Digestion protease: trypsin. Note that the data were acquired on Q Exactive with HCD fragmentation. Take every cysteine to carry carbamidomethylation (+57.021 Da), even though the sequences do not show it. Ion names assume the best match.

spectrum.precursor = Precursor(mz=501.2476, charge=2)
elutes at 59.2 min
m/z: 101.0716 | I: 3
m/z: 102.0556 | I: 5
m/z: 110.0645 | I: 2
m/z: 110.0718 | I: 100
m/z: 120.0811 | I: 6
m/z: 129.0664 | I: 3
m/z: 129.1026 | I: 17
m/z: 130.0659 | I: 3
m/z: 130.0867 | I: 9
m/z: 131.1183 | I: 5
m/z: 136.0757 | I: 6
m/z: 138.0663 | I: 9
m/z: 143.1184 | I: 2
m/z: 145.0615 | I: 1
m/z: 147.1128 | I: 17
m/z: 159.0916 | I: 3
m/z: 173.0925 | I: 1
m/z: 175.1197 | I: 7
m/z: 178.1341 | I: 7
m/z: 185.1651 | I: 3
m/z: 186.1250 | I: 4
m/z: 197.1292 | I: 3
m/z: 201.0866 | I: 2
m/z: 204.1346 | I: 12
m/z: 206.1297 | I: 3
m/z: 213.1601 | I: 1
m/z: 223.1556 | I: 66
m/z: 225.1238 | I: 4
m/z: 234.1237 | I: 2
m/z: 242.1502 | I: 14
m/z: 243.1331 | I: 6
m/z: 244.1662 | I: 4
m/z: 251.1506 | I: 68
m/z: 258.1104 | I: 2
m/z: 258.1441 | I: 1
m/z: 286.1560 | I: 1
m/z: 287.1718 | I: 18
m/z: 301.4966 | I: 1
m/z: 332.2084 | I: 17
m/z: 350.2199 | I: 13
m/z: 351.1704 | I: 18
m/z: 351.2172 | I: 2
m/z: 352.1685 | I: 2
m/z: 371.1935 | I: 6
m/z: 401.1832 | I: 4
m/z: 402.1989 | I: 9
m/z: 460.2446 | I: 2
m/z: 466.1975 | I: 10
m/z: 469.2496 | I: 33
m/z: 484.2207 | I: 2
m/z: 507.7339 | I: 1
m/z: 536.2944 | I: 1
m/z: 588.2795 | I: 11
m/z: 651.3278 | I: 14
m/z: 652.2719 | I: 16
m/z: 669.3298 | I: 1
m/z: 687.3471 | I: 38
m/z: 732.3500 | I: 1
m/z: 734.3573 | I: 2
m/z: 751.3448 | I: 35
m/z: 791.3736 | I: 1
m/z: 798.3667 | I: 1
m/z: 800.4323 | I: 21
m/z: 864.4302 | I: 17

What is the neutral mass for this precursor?
Neutral mass = 2 × (m/z − 1.00728) = 1000.481 Da.

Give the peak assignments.
110.0718 is H immonium, 251.1506 is b2+, 223.1556 is a2+, 687.3471 is y6-CH4SO+, 751.3448 is y6+, 469.2496 is prec-CH4SO++, 800.4323 is y7-CH4SO+, 351.1704 is y3+, 287.1718 is y3-CH4SO+, 129.1026 is y1-H2O+, 332.2084 is b3-H2O+, 864.4302 is y7+, 147.1128 is y1+, 652.2719 is y5+, 651.3278 is b5+, 350.2199 is b3+, 204.1346 is y2+, 588.2795 is y5-CH4SO+, 466.1975 is y4+, 402.1989 is y4-CH4SO+, 130.0867 is y1-NH3+, 186.1250 is y2-H2O+, 401.1832 is VWD internal, 185.1651 is LV-CO internal, 159.0916 is W immonium, 286.1560 is VW internal, 798.3667 is b6+, 213.1601 is LV internal, 536.2944 is b4+

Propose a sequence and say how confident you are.
* HLVWDM[+15.9949]GK (confidence 0.99)

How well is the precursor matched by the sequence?
Calculation gives m/z 501.2473, hence an error of +0.6 ppm.

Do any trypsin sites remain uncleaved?
Missed sites: 0.

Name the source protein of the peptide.
Succinate dehydrogenase cytochrome b560 subunit, mitochondrial (SDHC, A0A8V1A4F1, Gallus gallus), residues 282 to 289 (other genes whose proteins hold it: 1).